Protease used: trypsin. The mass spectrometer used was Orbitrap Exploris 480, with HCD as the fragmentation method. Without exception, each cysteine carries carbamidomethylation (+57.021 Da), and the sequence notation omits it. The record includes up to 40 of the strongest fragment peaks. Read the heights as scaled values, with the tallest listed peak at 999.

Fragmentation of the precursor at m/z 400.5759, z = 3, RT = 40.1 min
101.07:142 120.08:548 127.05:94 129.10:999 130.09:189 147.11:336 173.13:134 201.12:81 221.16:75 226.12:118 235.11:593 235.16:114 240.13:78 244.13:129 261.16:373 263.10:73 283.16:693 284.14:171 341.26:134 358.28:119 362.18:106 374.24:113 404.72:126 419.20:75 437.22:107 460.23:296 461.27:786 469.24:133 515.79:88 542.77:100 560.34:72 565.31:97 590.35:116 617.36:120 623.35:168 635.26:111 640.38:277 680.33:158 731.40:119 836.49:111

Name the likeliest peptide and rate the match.
* KLVQGGGVSLNK (0.99)

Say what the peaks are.
101.07: imm Q
129.10: y1-H2O
130.09: y1-NH3
147.11: y1
235.16: b4++
244.13: y2-NH3
261.16: y2
341.26: b3
374.24: y3
461.27: y4
560.34: y5
617.36: y6
623.35: b7-NH3
640.38: b7
731.40: y8

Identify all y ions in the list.
y1, y2, y3, y4, y5, y6 and y8.